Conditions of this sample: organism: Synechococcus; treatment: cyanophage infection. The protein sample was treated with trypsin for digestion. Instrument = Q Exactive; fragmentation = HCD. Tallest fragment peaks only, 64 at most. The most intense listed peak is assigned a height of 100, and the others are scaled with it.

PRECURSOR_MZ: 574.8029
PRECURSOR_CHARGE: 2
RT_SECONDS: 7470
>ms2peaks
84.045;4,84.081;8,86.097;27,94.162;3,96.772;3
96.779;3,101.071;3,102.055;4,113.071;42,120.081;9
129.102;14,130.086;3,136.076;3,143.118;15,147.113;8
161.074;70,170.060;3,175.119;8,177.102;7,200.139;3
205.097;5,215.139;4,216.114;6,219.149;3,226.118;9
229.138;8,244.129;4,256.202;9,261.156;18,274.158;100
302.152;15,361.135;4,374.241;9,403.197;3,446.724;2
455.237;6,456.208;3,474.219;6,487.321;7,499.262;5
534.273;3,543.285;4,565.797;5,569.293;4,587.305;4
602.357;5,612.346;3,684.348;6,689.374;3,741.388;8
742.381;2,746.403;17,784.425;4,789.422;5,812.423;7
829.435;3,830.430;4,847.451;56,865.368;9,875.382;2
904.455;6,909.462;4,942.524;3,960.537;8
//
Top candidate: (cam)-MLTGSDLLNK (0.70); alternatively M(cam)LTGSDLLNK (0.15)
Localization is not certain.
Assignments (top candidate): Imm-K-NH3 at 84.08 | Imm-L/I at 86.10 | y1-H2O at 129.10 | y1-NH3 at 130.09 | y1 at 147.11 | a1 at 161.07 | int(LT) at 215.14 | y2-NH3 at 244.13 | y2 at 261.16 | a2 at 274.16 | b2 at 302.15 | int(TGSD) at 361.14 | y3 at 374.24 | b3 at 403.20 | y4 at 487.32 | p-H2O 2+ at 565.80 | y5 at 602.36 | y6 at 689.37 | y7 at 746.40 | y8-H2O at 829.44 | y8-NH3 at 830.43 | y8 at 847.45 | y9-H2O at 942.52 | y9 at 960.54